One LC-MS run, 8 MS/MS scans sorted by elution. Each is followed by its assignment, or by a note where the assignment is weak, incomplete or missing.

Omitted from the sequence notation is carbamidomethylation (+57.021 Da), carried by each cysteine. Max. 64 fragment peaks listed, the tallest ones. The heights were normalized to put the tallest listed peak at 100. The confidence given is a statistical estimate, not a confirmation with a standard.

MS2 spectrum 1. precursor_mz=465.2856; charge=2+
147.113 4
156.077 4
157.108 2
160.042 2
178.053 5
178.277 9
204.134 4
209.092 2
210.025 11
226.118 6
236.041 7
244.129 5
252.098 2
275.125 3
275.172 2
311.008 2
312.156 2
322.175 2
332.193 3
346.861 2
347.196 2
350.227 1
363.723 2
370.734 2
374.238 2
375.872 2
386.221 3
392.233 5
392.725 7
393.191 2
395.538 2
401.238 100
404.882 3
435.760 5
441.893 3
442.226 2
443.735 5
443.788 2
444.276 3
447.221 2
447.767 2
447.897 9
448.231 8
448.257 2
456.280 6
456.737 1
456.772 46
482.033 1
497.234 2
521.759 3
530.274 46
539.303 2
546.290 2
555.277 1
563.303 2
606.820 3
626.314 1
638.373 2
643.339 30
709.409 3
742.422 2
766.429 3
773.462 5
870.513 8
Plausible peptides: none found
Observed mass: 928.557 Da

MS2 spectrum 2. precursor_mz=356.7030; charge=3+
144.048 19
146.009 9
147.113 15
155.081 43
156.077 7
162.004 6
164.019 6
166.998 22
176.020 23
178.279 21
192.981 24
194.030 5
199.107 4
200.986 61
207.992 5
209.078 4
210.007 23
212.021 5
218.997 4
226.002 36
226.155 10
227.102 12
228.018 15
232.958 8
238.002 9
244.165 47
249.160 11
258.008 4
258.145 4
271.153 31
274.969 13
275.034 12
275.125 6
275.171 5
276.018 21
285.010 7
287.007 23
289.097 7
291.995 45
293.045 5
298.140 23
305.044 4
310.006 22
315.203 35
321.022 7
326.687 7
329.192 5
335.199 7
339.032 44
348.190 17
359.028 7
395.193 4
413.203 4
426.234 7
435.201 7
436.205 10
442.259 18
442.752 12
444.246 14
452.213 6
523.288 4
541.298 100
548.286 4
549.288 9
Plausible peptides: none found
Observed mass: 1067.087 Da

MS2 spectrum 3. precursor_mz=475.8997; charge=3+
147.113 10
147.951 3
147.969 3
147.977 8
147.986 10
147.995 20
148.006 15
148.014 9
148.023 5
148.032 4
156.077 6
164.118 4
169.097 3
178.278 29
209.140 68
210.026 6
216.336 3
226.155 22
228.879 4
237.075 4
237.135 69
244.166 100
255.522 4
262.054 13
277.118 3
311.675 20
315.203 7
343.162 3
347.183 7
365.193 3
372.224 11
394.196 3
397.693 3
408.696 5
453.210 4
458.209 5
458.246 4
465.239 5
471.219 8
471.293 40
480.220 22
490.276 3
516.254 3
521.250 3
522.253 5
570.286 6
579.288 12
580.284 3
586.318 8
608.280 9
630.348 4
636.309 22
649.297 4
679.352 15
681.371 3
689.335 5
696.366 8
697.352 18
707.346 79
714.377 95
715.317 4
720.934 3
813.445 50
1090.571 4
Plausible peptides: unknown
Observed mass: 1424.677 Da
Some peaks fit a peptide that may have been co-isolated: HVQDVGAPK (2+, m/z 475.76): y1 147.113, b2 237.135, y2 244.166, y3 315.203, b3 365.193, y4 372.224, y5 471.293, b4 480.220, b5 579.288, y6 586.318, b6 636.309, b7 707.346, y7 714.377, y8 813.445

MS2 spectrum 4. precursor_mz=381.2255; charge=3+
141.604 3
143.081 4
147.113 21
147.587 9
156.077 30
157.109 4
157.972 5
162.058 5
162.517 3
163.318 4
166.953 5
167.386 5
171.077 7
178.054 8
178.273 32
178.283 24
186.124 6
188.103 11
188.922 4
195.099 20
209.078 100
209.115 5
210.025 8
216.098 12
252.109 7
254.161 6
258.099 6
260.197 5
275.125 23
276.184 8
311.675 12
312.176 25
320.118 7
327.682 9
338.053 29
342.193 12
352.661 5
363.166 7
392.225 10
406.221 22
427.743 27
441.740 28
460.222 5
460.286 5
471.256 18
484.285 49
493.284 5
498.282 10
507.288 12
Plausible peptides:
* RPICRQALK: 0.90
PTMs: only the fixed ones
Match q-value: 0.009
Source protein: Pleckstrin homology domain-containing family M member 1 (PLEKHM1, Q9Y4G2)
Observed mass: 1140.655 Da
Annotation:
141.604 3 unassigned
143.081 4 unassigned
147.113 21 y1
147.587 9 unassigned
156.077 30 unassigned
157.109 4 unassigned
157.972 5 unassigned
162.058 5 unassigned
162.517 3 unassigned
163.318 4 unassigned
166.953 5 unassigned
167.386 5 unassigned
171.077 7 unassigned
178.054 8 unassigned
178.273 32 unassigned
178.283 24 unassigned
186.124 6 unassigned
188.103 11 unassigned
188.922 4 unassigned
195.099 20 unassigned
209.078 100 unassigned
209.115 5 unassigned
210.025 8 unassigned
216.098 12 unassigned
252.109 7 unassigned
254.161 6 b2
258.099 6 unassigned
260.197 5 y2
275.125 23 unassigned
276.184 8 unassigned
311.675 12 unassigned
312.176 25 unassigned
320.118 7 unassigned
327.682 9 unassigned
338.053 29 unassigned
342.193 12 b5^2+
352.661 5 unassigned
363.166 7 unassigned
392.225 10 unassigned
406.221 22 b6^2+
427.743 27 unassigned
441.740 28 b7^2+
460.222 5 unassigned
460.286 5 unassigned
471.256 18 unassigned
484.285 49 unassigned
493.284 5 y8^2+
498.282 10 b8^2+
507.288 12 unassigned

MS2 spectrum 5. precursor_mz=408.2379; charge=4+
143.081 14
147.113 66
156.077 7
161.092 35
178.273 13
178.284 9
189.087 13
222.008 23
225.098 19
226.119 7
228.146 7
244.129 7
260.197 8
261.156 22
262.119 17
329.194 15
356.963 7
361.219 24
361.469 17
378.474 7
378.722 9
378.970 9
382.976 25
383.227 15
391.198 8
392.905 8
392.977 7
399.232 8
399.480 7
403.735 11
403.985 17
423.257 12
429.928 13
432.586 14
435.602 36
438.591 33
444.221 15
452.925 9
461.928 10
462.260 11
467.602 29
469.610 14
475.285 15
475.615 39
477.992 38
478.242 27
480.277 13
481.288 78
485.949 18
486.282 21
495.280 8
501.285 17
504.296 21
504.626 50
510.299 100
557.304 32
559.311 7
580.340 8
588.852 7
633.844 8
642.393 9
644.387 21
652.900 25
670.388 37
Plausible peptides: unidentified
Observed mass: 1628.922 Da

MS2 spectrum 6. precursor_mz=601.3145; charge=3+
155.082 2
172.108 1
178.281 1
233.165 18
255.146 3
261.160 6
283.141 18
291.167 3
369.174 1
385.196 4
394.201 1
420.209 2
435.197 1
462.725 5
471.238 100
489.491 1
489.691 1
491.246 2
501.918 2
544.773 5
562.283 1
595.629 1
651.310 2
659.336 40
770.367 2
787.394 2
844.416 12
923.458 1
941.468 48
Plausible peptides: unknown
Observed mass: 1800.922 Da
Some peaks fit a peptide that may have been co-isolated: LFPGQPAAESGK (2+, m/z 601.31): b2 261.160, y3 291.167, y4 420.209, y5 491.246, y6 562.283, y7 659.336, y8 787.394, y9 844.416, y10 941.468

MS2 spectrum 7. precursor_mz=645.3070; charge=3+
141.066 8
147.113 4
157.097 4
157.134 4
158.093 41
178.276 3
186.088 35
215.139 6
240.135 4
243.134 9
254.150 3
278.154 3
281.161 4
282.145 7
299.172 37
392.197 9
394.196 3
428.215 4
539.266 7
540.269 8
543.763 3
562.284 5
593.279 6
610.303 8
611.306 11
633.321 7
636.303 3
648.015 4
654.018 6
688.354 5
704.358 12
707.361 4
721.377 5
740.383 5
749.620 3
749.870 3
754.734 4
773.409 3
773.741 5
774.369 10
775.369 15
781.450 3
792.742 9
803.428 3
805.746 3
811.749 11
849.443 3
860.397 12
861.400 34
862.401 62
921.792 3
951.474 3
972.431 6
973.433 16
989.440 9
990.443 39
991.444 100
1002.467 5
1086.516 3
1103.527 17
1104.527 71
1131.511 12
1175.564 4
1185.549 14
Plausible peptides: no peptide assigned
Observed mass: 1932.899 Da
Some peaks fit a peptide that may have been co-isolated: NALESYAFNMK (2+, m/z 644.31): y1 147.113, b2 186.088, y2 278.154, b3 299.172, y3 392.197, b4 428.215, y4 539.266, y5 610.303, y7 860.397, y8 989.440

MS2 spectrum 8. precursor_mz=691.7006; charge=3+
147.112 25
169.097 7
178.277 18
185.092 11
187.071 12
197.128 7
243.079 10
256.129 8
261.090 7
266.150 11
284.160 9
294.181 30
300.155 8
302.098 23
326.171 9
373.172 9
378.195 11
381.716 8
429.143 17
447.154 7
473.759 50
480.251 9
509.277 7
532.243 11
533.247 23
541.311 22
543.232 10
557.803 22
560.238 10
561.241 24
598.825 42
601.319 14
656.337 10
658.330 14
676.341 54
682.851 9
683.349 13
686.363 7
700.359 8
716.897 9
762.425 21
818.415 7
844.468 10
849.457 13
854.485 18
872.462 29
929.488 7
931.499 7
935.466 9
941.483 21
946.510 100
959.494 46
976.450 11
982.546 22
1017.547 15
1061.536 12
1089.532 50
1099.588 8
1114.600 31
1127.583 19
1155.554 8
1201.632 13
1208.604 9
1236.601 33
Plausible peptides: unassigned
Observed mass: 2072.080 Da

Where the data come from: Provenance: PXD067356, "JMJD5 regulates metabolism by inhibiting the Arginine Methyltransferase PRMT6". Organisms in this study: Homo sapiens and Mus musculus. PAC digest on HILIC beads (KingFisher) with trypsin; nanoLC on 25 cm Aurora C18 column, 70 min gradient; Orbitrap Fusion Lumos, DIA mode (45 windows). Experimental condition: genotype: JMJD5 wild type. Proteins were subjected to digestion with trypsin. Setup: Orbitrap Fusion Lumos, HCD.